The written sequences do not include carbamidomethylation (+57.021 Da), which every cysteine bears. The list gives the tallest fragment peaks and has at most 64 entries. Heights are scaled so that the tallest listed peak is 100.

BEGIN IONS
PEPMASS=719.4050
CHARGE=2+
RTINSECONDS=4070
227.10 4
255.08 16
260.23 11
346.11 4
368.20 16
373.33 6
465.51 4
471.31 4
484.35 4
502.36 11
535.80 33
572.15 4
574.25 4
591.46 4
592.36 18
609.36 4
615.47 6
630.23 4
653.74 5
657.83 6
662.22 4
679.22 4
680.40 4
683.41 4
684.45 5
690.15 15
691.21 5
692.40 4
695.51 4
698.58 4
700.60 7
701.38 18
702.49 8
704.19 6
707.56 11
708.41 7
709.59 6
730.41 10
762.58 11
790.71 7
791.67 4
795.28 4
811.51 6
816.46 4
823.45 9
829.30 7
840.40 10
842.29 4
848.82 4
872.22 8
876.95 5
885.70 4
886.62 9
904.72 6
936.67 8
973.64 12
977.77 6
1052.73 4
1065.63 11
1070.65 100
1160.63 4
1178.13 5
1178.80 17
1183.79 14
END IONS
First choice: [Delta:H(2)C(2)]-LDLPSGVDIEIKL, 0.85; other, 0.15
Mods: an acetaldehyde adduct on the N-terminus; Calculated mass: 1436.8126 Da; Mass error: -12.0 ppm; Cleavages seen: 10 of 12; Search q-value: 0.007; Observed mass: 1436.795 Da
Ions assigned: 260.23 = y(2), 373.33 = y(3), 502.36 = y(4), 615.47 = y(5), 730.41 = y(6), 886.62 = y(8), 973.64 = y(9), 1070.65 = y(10), 535.80 = y(10)^2+, 1183.79 = y(11), 255.08 = b(2), 368.20 = b(3), 609.36 = b(6), 708.41 = b(7), 823.45 = b(8), 936.67 = b(9), 1065.63 = b(10), 1178.80 = b(11), 484.35 = y(4)-H2O, 811.51 = y(7)-H2O, 1052.73 = y(10)-H2O, 1160.63 = b(11)-H2O, 227.10 = a(2), 680.40 = a(7), 592.36 = y(11)^2+ or b(6)-NH3

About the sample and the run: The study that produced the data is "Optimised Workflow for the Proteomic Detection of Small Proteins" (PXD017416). The sample material stems from Bacillus subtilis subsp. subtilis str. 168. enzyme=trypsin. Fragmentation: CID. Expect fragment mass errors of up to 0.5 m/z.